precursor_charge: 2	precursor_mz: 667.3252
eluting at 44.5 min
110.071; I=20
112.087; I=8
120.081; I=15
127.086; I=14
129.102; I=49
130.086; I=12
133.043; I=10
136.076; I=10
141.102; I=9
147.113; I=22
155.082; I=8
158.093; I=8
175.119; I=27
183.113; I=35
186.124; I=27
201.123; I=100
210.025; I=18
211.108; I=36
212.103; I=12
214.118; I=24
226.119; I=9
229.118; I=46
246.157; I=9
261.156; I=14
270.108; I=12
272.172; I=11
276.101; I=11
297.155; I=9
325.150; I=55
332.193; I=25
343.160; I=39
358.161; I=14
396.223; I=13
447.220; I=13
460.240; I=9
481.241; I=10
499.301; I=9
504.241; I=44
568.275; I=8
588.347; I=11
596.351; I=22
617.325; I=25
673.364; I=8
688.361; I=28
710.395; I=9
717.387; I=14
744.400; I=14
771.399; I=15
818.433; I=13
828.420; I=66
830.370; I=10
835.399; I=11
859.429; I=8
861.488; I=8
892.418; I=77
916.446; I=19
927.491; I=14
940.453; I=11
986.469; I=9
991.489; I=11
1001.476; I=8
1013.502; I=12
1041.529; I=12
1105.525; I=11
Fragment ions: y1 147.113, y2 261.156, y3 332.193, y4 447.220, y5 504.241, y6 617.325, y7 688.361, y8 835.399, y9 892.418, y10 991.489, y11 1105.525, b2 229.118, b3 343.160, y1-H2O 129.102, y1-NH3 130.086, y8-CH4SO 771.399, y9-CH4SO 828.420, y10-CH4SO 927.491, y11-CH4SO 1041.529, b2-H2O 211.108, b3-H2O 325.150, b5-H2O 481.241, a2 201.123, internal VN-CO 186.124, internal VN 214.118, internal GM[+15.9949]A 276.101
Potential peptides: {"EVNVGM[+15.9949]ALGDANK": "99%"}
Elemental formula: C54H92N16O21S; Bonds covered: 11 of 12; Residues the ladder does not order: E1-V2

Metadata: Sample origin: Homo sapiens. Sample conditions: clinical group: histologically normal; time: adult; material: urinary bladder; extract: SDS-PAGE gel protein fractionation; method: gel fractionation, LTQ Orbitrap Elite; fraction: 12. The spectra were recorded with HCD fragmentation.